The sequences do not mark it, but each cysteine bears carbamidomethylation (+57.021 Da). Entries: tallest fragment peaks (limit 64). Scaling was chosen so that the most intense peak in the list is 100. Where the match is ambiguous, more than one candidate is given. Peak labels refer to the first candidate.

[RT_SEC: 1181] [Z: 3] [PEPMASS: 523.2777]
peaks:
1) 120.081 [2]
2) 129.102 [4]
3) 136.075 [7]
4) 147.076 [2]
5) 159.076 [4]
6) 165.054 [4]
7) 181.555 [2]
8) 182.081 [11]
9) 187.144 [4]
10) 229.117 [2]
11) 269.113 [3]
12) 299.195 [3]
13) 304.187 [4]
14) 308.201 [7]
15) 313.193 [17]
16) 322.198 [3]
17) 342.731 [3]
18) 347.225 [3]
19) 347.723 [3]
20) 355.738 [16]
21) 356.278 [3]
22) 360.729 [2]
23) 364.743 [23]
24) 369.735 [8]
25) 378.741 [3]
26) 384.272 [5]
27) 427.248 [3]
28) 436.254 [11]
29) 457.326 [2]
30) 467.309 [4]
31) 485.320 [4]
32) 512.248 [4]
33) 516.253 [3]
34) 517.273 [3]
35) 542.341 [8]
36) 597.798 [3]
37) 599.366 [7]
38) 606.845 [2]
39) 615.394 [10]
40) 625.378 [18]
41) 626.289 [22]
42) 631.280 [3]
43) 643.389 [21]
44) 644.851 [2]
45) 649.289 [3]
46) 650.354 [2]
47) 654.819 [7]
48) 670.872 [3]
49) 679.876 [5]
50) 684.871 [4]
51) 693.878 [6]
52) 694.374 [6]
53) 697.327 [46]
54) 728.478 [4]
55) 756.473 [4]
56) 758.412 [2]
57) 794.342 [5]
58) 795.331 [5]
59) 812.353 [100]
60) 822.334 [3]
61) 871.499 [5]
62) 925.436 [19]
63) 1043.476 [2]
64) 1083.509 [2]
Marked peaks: y(1) +Y at 182.081; y(2) +S at 269.113; y(4) +RS at 512.248; y(5) +N at 626.289; y(6) +A at 697.327; y(7) +D at 812.353; y(8) +L at 925.436; y(10) +GT at 1083.509; b(3) +RKV at 384.272; b(4) +T at 485.320; b(5) +G at 542.341; b(6) +T at 643.389; b(6)^2 at 322.198; b(7) +L at 756.473; b(7)^2 at 378.741; b(8) +D at 871.499; b(8)^2 at 436.254; b(11)^2 +ANR at 606.845; b(12)^2 +S at 650.354; b(13)^2 +S at 693.878; y(7)-18 at 794.342; y(7)-17 at 795.331; b(4)-18 at 467.309; b(6)-18 at 625.378; b(6)-18^2 at 313.193; b(7)-18^2 at 369.735; b(8)-18^2 at 427.248; b(13)-18^2 at 684.871; a(3) at 356.278; a(4) at 457.326; a(6) at 615.394; a(7) at 728.478; precursor-18^3 at 517.273; internal TG at 159.076; internal LD at 229.117; imm(Y) at 136.075; b(13)^2 M+1 at 694.374
Call: RKVTGTLDANRSSY, probability 99%
Calculated monoisotopic mass: 1566.8114 Da | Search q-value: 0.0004 | Protein match: Fascin (FSCN1, Q16658) | Location: 398-411 | Peptide ends: one end was not made by the enzyme | Residues whose order the peaks leave open: R1-V3

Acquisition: Species sampled: Homo sapiens. Cleaved with chymotrypsin. Data were collected with HCD fragmentation on Orbitrap Eclipse.